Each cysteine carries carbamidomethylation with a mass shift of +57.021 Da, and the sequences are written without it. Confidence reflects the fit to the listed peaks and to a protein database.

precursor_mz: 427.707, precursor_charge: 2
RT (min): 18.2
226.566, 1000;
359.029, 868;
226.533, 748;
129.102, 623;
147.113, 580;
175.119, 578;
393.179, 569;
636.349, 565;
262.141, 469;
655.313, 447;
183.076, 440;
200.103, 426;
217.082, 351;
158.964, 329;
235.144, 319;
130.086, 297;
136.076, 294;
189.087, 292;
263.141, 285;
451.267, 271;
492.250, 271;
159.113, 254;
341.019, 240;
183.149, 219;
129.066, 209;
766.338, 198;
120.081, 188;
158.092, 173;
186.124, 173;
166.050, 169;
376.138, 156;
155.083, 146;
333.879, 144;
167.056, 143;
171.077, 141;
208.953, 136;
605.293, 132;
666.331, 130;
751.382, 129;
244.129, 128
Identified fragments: y(1) +K 147.113, y(2) +D 262.141, y(3) +M 393.179, y(4) +V 492.250, y(5) +Y 655.313, b(2) +AQ 200.103, y(1)-H2O 129.102, y(1)-NH3 130.086, y(2)-H2O 244.129, y(6)-NH3 766.338, b(2)-NH3 183.076, Imm-Y 136.076
Possible identities: {"AQYVMDK": 0.99}
Monoisotopic mass: 853.4004 Da
Share of listed intensity explained: 36%
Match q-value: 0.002
Protein match: GH18 domain-containing protein (FOMPIDRAFT_40309, S8FD57)
Residues the ladder does not order: A1-Q2

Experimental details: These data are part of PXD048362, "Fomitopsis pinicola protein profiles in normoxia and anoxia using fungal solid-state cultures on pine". Sampled organism(s): Fomitopsis pinicola. The protease used was trypsin. Note that the instrument was Orbitrap Exploris 480.